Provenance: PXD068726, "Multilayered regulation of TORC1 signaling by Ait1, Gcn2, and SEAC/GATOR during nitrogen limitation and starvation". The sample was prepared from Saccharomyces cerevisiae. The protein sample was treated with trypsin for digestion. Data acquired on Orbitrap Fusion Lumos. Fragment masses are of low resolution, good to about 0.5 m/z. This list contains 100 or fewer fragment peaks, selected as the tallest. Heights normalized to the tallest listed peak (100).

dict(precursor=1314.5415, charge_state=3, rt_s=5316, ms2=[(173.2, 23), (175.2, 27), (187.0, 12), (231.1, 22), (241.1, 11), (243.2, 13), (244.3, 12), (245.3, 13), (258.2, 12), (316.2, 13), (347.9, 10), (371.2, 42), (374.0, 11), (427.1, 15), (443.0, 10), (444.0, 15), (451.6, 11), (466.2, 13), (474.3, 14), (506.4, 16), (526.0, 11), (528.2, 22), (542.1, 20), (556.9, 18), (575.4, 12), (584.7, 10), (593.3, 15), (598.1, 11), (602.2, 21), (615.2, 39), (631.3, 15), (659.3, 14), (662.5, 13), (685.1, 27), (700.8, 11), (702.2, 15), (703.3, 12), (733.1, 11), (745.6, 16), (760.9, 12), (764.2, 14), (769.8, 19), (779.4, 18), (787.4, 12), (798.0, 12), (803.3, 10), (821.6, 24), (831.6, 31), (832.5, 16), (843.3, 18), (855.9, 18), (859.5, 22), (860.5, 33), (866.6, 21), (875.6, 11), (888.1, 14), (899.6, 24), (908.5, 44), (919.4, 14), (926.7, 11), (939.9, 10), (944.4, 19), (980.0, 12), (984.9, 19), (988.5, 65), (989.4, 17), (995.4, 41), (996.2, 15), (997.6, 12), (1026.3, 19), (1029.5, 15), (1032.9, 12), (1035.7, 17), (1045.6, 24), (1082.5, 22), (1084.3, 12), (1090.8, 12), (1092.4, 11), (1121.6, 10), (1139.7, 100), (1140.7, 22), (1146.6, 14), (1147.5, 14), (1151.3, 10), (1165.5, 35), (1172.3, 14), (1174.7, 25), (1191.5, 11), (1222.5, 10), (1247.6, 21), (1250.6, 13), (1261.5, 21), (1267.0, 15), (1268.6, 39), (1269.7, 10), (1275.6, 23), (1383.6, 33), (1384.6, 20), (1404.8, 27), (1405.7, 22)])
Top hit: TRDTQTGVEGETEIGS(+79.97)DEEDSIEDEGSSSGGNSTTER
Est. probability: 0.55
Other candidates: TRDTQTGVEGETEIGSDEEDS(+79.97)IEDEGSSSGGNSTTER (0.40)
Too few site-determining ions to place the modification firmly.
Protein match: Metal homeostatis protein BSD2 (BSD2, P38356); Species: Saccharomyces cerevisiae; Observed mass: 3940.603 Da
Fragment annotation for the first candidate: y1 (175.2); b2 (258.2); b4 (474.3); y4 (506.4); y5-H2O (575.4); y5 (593.3); y8 (821.6); b8 (859.5); y9 (908.5); b9 (988.5); b9 13C (989.4); y10 (995.4); b10 (1045.6); y11 (1082.5); y12-H2O (1121.6); y12 (1139.7); y12 13C (1140.7); a11 (1146.6); b11 (1174.7); y13-H2O (1250.6); y13 (1268.6); b12 (1275.6); y14 (1383.6); b13 (1404.8); b13 13C (1405.7)